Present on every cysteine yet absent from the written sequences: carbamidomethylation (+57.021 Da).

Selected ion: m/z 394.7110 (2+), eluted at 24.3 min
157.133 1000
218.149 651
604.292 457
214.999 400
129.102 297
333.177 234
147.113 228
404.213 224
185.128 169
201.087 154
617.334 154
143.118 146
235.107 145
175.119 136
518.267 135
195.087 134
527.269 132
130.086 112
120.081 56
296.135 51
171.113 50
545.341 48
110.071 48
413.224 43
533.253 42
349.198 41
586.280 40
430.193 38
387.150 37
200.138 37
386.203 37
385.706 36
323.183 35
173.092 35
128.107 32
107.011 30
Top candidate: AIAEADAK
Posterior probability: 99%
Mods: none
Calculated monoisotopic mass: 787.4076 Da
Precursor mass error: -0.2 ppm
Bonds covered: 6 of 7
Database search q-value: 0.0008
Precursor neutral mass: 787.407 Da
What each peak is:
129.102 → y1-H2O
130.086 → y1-NH3
147.113 → y1
157.133 → a2
173.092 → AE-CO internal
185.128 → b2
200.138 → y2-H2O
201.087 → AE internal
218.149 → y2
333.177 → y3
385.706 → p-H2O^2
386.203 → y4-H2O
387.150 → AEAD internal
404.213 → y4
533.253 → y5
586.280 → y6-H2O
604.292 → y6

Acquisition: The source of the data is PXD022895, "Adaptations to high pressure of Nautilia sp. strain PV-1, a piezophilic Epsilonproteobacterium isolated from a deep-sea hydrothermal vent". Sample organism: Nautilia sp. PV-1. The sample: strain: PV-1; material: cells; genome: NZ_CP026530. Proteins were subjected to digestion with trypsin. The data come from Q Exactive HF.